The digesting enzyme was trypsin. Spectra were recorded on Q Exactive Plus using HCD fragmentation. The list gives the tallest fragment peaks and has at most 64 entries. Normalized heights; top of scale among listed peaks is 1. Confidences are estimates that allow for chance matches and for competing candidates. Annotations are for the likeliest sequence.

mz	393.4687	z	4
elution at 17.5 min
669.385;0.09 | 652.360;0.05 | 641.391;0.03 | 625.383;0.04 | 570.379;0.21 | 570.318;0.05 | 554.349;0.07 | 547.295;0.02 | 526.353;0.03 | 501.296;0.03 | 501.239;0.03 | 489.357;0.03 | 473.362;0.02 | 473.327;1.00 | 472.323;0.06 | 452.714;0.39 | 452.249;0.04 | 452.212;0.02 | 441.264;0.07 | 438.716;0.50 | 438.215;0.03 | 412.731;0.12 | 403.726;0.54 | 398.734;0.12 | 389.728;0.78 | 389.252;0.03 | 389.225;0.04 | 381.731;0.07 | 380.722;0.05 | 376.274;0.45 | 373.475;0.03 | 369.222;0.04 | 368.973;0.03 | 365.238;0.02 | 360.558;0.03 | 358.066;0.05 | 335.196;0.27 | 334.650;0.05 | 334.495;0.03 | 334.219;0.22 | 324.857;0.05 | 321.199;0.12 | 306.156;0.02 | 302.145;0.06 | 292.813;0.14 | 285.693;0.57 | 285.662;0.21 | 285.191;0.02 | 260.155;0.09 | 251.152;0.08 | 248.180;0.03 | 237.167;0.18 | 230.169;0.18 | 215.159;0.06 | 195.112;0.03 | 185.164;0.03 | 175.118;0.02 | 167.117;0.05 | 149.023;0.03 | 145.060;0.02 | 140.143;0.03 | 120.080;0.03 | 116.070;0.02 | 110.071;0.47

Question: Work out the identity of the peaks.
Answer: 376.274 (y1); 473.327 (y2); 237.167 (y2^2+); 570.379 (y3); 285.693 (y3^2+); 334.219 (y4^2+); 501.296 (b2); 251.152 (b2^2+); 334.650 (b3^2+); 452.714 (b5^2+); 302.145 (b5^3+); 501.239 (b6^2+); 334.495 (b6^3+); 570.318 (b3-H3PO4); 285.662 (b3-H3PO4^2+); 669.385 (b4-H3PO4); 335.196 (b4-H3PO4^2+); 403.726 (b5-H3PO4^2+); 452.249 (b6-H3PO4^2+); 368.973 (parent-H3PO4^4+); 167.117 (int. PP-CO); 195.112 (int. PP); 110.071 (Imm-H); 230.169 (whole tag); 369.222 (parent-H3PO4^4+ M+1)

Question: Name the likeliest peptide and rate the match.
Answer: [TMT6plex]-RDS[Phospho]VHPPPK[TMT6plex]
Confidence in the match: 99%
Close rivals: -